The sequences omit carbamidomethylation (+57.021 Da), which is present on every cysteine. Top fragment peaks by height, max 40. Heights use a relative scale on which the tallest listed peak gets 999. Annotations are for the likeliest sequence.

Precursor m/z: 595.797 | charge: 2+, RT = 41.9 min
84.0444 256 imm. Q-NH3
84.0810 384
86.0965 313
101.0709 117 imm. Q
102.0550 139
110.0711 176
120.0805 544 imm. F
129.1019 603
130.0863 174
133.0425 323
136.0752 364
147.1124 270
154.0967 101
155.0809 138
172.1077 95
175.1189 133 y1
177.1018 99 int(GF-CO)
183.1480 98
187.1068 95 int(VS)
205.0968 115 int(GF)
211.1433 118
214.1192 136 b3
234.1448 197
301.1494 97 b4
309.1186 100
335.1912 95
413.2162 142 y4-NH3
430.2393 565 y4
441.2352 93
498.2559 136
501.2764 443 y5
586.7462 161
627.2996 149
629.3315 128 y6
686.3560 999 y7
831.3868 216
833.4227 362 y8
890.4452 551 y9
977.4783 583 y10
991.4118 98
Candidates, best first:
* GGVSGFGQAPASR, 99%
Molecular formula: C50H79N17O17
Monoisotopic mass: 1189.5840 Da
Bond coverage: 8 of 12
Species: Mytilus edulis
Order not fixed by the main ion series: G1-V3, P10-S12

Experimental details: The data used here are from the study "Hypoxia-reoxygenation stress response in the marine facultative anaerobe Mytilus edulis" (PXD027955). Sample: Mytilus edulis. Experimental condition: material: digestive gland mitochondria; extract: phosphoprotein enrichment; treatment: hypoxia-reoxygenation (10 min anoxia, 15 min reoxygenation). The sample was digested using trypsin. Measurements were performed with Q Exactive as the instrument.